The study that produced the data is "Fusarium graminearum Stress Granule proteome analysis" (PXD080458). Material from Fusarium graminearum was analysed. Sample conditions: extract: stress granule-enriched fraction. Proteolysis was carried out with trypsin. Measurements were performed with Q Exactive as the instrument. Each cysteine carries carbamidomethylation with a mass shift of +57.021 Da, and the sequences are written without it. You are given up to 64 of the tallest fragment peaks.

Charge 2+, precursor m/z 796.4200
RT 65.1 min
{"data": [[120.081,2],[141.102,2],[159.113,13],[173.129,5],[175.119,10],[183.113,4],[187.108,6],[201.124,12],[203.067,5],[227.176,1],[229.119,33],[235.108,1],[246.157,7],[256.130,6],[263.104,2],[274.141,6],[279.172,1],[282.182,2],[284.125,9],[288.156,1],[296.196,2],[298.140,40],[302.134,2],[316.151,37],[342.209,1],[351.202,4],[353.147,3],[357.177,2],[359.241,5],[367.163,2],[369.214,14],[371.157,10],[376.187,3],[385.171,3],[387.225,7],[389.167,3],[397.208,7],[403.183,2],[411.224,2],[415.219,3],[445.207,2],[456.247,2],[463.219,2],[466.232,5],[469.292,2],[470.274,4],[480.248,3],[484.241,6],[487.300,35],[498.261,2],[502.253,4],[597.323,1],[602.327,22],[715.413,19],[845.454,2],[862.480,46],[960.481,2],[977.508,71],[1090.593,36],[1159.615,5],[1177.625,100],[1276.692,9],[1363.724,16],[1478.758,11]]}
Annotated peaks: 1177.625: y10, 977.508: y8, 862.480: y7, 298.140: b3-18, 316.151: b3, 1090.593: y9, 487.300: y4, 229.119: b2, 602.327: y5, 715.413: y6, 1363.724: y12, 159.113: int. SV-28, 201.124: a2, 1478.758: y13, 175.119: y1, 1276.692: y11, 284.125: int. DSV-18, 246.157: y2, 397.208: b4-18, 387.225: a4, 484.241: b5-18, 187.108: int. SV, 274.141: int. SVS, 256.130: int. SVS-18, 203.067: int. DS, 359.241: y3, 1159.615: y10-18, 502.253: b5, 470.274: y4-17, 389.167: int. DSVS, 415.219: b4, 376.187: int. LDF, 480.248: y8-18^2, 960.481: y8-17, 463.219: int. SLDF, 120.081: imm. F, 357.177: int. LDQ, 845.454: y7-17, 302.134: int. DSV, 469.292: y4-18, 263.104: int. DF, 288.156: a3, 235.108: int. DF-28, 597.323: b6-18
Peptide call: IDSVSLDFLDQLAR 0.99
Mass error: +0.1 ppm | Matched intensity: 90% | Cleavages seen: 13 of 13 | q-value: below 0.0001 | Protein: Uncharacterized protein (FUG_LOCUS89403, A0A2H3HL50) | Organism: Gibberella zeae | Order not fixed by the main ion series: none